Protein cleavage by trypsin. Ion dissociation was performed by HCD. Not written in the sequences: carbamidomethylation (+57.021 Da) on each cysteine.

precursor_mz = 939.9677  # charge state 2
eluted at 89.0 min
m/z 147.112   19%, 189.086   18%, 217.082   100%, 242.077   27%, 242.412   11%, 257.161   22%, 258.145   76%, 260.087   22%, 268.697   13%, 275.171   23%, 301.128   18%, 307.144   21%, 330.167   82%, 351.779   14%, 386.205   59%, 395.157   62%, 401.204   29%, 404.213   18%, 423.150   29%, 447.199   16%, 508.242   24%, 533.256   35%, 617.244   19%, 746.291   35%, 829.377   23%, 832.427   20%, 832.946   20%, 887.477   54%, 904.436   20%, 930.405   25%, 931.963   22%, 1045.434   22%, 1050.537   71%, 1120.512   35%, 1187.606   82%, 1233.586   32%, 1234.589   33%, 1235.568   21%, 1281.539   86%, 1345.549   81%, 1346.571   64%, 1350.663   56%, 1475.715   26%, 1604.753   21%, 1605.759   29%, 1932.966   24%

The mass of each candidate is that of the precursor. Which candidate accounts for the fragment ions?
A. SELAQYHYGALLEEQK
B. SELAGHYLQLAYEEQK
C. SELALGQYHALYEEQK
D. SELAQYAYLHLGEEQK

Selected: A, SELAQYHYGALLEEQK. Matching the b and y ions to the spectrum gives 16 for A, 9 for B, 9 for C and 11 for D.

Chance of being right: 0.99
Ions assigned: [(147.112, "y1"), (275.171, "y2"), (404.213, "y3"), (533.256, "y4"), (887.477, "y8"), (1050.537, "y9"), (1187.606, "y10"), (1350.663, "y11"), (217.082, "b2"), (330.167, "b3"), (401.204, "b4"), (829.377, "b7"), (1120.512, "b10"), (1233.586, "b11"), (1475.715, "b13"), (1604.753, "b14"), (257.161, "y2-H2O"), (258.145, "y2-NH3"), (386.205, "y3-H2O"), (189.086, "a2"), (301.128, "YH internal"), (1234.589, "b11 iso1"), (1605.759, "b14 iso1")]